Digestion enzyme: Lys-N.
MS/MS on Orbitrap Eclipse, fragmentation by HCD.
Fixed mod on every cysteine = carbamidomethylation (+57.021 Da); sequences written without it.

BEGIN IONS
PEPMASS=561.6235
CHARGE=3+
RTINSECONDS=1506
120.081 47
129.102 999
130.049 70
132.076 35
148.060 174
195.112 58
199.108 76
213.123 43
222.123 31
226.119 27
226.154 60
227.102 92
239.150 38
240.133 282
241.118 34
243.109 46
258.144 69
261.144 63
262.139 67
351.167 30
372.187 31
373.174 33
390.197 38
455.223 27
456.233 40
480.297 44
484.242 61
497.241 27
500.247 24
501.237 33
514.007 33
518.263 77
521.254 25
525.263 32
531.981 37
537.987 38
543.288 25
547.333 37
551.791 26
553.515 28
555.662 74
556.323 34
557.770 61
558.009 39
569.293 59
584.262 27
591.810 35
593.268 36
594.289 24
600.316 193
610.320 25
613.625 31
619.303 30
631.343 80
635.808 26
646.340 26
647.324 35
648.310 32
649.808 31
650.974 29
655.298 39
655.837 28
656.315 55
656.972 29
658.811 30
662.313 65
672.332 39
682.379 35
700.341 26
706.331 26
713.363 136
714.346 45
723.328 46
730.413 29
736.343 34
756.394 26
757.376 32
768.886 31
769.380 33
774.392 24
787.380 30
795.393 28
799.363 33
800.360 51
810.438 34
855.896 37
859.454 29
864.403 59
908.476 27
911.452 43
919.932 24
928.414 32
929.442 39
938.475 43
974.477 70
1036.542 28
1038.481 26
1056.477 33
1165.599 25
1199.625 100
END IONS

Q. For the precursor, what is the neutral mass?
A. 1681.849 Da, where the mass equals 3 times (m/z − 1.00728).

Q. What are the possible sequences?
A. KEPEPKDEVLQQKD
Confidence: confident
Not ruled out: none in contention

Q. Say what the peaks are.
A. 262.14 is y2 | 390.20 is y3 | 518.26 is y4 | 631.34 is y5 | 730.41 is y6 | 859.45 is y7 | 974.48 is y8 | 551.79 is y9^2 | 1199.63 is y10 | 600.32 is y10^2 | 713.36 is y12^2 | 258.14 is b2 | 484.24 is b4 | 1165.60 is b10 | 372.19 is y3-18 | 373.17 is y3-17 | 500.25 is y4-18 | 501.24 is y4-17 | 591.81 is y10-17^2 | 655.84 is y11-18^2 | 656.32 is y11-17^2 | 768.89 is y13-18^2 | 769.38 is y13-17^2 | 240.13 is b2-18 | 241.12 is b2-17 | 569.29 is internal PKDEV | 682.38 is internal PKDEVL

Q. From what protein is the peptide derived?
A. Microtubule-associated protein 1A (MAP1A, P78559), residues 1358 to 1371.